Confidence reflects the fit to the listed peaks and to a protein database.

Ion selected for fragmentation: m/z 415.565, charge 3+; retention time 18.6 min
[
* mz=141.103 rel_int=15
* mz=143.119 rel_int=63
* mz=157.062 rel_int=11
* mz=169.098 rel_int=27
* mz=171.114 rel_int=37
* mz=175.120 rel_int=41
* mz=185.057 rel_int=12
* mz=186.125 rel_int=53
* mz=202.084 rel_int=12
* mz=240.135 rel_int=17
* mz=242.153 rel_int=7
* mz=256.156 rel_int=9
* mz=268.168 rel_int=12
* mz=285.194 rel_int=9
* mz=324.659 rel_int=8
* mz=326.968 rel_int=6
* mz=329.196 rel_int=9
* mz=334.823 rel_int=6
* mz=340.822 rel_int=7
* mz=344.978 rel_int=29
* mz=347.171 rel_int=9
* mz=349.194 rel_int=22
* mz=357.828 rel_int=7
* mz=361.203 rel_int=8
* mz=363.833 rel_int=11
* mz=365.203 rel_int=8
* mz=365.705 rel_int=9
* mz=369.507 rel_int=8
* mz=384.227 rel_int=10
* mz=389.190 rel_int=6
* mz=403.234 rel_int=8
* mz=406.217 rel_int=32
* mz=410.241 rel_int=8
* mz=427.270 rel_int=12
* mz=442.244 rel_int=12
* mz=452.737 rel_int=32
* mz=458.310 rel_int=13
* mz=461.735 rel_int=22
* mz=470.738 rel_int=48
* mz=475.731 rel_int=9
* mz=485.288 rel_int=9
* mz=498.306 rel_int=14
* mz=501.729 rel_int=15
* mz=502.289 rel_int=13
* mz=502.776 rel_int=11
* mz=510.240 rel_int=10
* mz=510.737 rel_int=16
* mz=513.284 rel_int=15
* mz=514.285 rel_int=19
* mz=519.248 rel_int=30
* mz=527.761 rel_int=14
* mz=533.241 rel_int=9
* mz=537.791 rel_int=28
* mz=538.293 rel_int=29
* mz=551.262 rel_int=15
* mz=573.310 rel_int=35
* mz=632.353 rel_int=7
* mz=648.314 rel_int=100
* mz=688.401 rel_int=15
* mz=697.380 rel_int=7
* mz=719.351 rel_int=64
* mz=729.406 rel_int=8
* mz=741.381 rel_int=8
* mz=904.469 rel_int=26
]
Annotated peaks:
| m/z | ion |
|---|---|
| 175.12 | y1 |
| 347.17 | y3 |
| 551.26 | y5 |
| 648.31 | y6 |
| 324.66 | y6²⁺ |
| 719.35 | y7 |
| 904.47 | y8 |
| 452.74 | y8²⁺ |
| 537.79 | y10²⁺ |
| 573.31 | y11²⁺ |
| 171.11 | b2 |
| 242.15 | b3 |
| 143.12 | a2 |
| 427.27 | internal-AAVK(+57.02) |
| 538.29 | y10²⁺ iso1 |
Proposed sequence: VAAVK(+57.02)APGFGDR (90%)
Elemental formula: C55H89N17O16
Calculated monoisotopic mass: 1243.6673 Da
Protein: Chaperonin GroEL (groEL, A0A1I3WV62)
Neutral mass: 1243.673 Da
Residues whose order the peaks leave open: G8-F9, G10-D11

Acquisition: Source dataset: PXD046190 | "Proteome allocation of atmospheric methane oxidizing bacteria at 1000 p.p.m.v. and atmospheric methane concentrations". Species in the dataset: Methylocystis rosea SV97 and Methylocapsa palsarum. Recorded for this sample: strain: MG08; material: cells from filter culture. Peptides were produced with trypsin as the protease. MS instrument: Orbitrap Exploris 480 | fragmentation: HCD.